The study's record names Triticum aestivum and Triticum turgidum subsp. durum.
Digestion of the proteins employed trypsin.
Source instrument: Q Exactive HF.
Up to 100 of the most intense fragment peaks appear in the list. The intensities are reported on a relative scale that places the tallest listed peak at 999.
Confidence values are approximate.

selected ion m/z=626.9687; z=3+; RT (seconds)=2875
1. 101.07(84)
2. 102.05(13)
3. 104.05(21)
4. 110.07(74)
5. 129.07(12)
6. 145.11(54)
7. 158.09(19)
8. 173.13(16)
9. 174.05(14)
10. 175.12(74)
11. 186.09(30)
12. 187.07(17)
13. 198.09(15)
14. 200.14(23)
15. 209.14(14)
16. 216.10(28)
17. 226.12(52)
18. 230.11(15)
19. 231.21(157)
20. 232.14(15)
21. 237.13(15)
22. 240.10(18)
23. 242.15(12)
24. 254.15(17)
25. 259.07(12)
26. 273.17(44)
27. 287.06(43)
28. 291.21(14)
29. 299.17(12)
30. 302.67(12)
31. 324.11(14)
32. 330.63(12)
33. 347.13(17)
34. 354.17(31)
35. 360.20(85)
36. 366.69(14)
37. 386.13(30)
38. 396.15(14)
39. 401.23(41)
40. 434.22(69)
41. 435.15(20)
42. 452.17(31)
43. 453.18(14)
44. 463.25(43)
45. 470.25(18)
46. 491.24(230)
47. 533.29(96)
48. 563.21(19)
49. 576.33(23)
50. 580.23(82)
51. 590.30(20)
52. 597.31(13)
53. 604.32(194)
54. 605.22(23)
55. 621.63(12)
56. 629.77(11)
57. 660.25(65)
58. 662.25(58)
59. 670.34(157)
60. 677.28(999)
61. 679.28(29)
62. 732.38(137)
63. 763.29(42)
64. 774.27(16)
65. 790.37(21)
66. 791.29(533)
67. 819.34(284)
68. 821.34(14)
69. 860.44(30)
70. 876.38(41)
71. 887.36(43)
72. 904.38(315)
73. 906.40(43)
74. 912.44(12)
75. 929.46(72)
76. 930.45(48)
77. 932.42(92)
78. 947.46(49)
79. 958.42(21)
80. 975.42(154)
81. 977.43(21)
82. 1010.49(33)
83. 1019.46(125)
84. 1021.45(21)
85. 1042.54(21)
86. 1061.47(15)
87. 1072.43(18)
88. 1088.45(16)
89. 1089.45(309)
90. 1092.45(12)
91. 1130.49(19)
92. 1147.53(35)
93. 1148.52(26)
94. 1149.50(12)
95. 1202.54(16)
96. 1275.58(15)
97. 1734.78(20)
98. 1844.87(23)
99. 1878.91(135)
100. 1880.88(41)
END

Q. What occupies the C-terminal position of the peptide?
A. That is arginine (R).

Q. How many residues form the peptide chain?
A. Number of residues: 14.

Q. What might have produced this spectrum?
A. [+144.1021]-SQMLQQSIC[+45.9877]HVMQR, 99%

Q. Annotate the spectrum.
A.
  175.12 y1 +R
  434.22 y3 +MQ
  533.29 y4 +V
  670.34 y5 +H
  819.34 y6 +C[+45.9877]
  932.42 y7 +I
  1019.46 y8 +S
  1275.58 y10 +QQ
  232.14 b1 +[+144.1021]-S
  360.20 b2 +Q
  491.24 b3 +M
  604.32 b4 +L
  732.38 b5 +Q
  860.44 b6 +Q
  947.46 b7 +S
  158.09 y1-NH3
  1130.49 y9-NH3
  629.77 y10-NH3++
  929.46 b7-H2O
  930.45 b7-NH3
  1042.54 b8-H2O
  463.25 a3
  576.33 a4
  386.13 int(C[+45.9877]HV)
  104.05 immonium M
  110.07 immonium H
  145.11 tag ion

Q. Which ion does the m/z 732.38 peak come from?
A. mz=732.38; ion=b5; description=the first 5 residues (SQMLQ), charge 1+